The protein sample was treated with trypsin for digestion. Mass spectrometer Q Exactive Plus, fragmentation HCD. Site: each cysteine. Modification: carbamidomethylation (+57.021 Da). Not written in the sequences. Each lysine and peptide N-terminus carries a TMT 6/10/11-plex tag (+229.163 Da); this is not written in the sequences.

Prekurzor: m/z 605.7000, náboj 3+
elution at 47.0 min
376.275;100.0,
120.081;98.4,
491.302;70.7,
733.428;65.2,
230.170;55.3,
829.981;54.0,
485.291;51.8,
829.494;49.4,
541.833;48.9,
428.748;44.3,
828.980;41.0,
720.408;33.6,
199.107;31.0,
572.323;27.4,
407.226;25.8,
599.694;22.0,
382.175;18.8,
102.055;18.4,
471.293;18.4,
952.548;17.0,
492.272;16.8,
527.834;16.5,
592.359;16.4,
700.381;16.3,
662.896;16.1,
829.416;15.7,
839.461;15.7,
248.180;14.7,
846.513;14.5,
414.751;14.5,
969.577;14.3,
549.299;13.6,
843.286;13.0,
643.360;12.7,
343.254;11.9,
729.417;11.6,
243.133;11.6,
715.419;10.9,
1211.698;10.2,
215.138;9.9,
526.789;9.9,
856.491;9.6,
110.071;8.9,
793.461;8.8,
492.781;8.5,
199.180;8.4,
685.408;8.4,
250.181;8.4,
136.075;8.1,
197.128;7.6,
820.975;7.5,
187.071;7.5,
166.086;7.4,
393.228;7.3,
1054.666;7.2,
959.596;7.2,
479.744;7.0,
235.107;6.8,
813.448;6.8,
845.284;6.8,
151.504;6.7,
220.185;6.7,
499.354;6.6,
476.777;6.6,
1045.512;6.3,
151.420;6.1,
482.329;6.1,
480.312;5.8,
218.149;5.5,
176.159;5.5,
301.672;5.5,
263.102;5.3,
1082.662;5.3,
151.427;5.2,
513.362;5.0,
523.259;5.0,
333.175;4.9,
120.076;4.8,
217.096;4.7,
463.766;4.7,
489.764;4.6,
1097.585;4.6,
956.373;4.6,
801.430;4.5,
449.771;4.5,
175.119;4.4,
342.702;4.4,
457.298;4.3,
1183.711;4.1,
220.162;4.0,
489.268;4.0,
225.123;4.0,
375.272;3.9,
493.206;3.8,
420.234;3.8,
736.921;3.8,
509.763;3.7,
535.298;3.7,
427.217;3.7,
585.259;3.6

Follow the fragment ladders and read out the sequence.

The precursor appears at m/z 605.7000 with charge 3+; its neutral mass is 1814.078 Da.

In the y series, reading runs from the C-terminus and begins at water plus a proton (19.018):
y1 376.275: +357.257 = K(+229.16)
y2 491.302: +115.027 = D
y4 733.428: +242.126 = a gap, perhaps E + L/I
y5 846.513: +113.085 = L/I
y6 959.596: +113.083 = L/I
MH+ exceeds the last y ion by 855.49, corresponding to an unresolved gap

Reading the b ions from the N-terminus, with a proton (1.007) as the start:
b1 343.254: +342.247 = L/I with the terminal +229.16
b2 499.354: +156.100 = R
b? 856.491: +357.137 = an unresolved gap
b? 969.577: +113.086 = L/I
b? 1082.662: +113.085 = L/I
b? 1211.698: +129.036 = E
From the last b ion to the whole peptide (MH+, less water): 585.38 = an unresolved gap

The complement of y 491.302 lies 113.09 from b 1211.698: L/I

Putting the steps together: LR(357.137 Da)LLELDK. This is not a full sequence. Mass does not tell L from I, so L stands for either.

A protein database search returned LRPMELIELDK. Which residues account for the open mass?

357.137 = PME (calculated 357.136)
Its calculated mass is 1814.074 Da, and the precursor gives 1814.078.

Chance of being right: 99%
Peak assignments:
376.275 y1
491.302 y2
733.428 y4
846.513 y5
959.596 y6
736.921 y10 2+
343.254 b1
499.354 b2
250.181 b2 2+
856.491 b5
428.748 b5 2+
969.577 b6
485.291 b6 2+
1082.662 b7
541.833 b7 2+
1211.698 b8
662.896 b9 2+
720.408 b10 2+
715.419 y4-H2O
414.751 y5-H2O 2+
471.293 y6-H2O 2+
482.329 b2-NH3
839.461 b5-NH3
420.234 b5-NH3 2+
952.548 b6-NH3
476.777 b6-NH3 2+
1054.666 a7
1183.711 a8
599.694 prec-H2O 3+
215.138 internal EL-CO
225.123 internal EL-H2O
243.133 internal EL
102.055 E immonium
230.170 whole tag